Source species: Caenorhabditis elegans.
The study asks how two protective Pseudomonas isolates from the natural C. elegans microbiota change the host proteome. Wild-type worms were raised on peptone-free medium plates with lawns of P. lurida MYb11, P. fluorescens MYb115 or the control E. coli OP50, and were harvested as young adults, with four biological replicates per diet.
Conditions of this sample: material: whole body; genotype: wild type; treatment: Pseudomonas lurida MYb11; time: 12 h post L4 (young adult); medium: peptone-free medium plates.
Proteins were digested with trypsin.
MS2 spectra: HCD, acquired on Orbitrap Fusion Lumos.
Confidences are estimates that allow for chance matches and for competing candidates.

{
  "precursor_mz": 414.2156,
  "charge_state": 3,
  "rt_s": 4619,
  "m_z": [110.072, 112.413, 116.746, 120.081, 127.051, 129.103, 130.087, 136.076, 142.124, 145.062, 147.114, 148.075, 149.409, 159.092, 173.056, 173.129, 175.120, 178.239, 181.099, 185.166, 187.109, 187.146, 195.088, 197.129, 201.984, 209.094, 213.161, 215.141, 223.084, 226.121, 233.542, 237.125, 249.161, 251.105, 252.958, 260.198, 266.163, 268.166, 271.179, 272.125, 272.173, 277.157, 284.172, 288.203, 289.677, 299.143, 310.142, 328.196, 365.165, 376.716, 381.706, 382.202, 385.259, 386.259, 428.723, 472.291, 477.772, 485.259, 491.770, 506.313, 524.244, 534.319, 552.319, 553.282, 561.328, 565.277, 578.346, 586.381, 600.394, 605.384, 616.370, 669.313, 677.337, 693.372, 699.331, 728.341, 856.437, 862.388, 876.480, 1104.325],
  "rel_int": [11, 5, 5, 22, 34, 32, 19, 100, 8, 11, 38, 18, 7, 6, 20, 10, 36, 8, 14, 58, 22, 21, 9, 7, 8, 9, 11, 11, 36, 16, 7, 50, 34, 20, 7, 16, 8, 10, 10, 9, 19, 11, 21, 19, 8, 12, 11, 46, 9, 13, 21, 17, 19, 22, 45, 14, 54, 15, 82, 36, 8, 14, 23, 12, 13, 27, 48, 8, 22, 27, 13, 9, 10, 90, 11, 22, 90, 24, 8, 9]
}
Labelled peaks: y1 +K = 147.114, y4 +QFR = 578.346, y4++ = 289.677, y5 +D = 693.372, y6 +Y = 856.437, y6++ = 428.723, y7++ +I = 485.259, b2 +GD = 173.056, b3 +V = 272.125, y1-H2O = 129.103, y1-NH3 = 130.087, a2 = 145.062, immonium F = 120.081, immonium Y = 136.076
Hits:
#1 GDVIYDQFRK 99%
Modifications: none
Molecular formula: C56H85N15O17
Theoretical neutral mass: 1239.6248 Da
Matched intensity: 31%
Cleavages seen: 6 of 9
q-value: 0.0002
Species: Caenorhabditis elegans
Order taken from the database: G1-D2, Q7-R9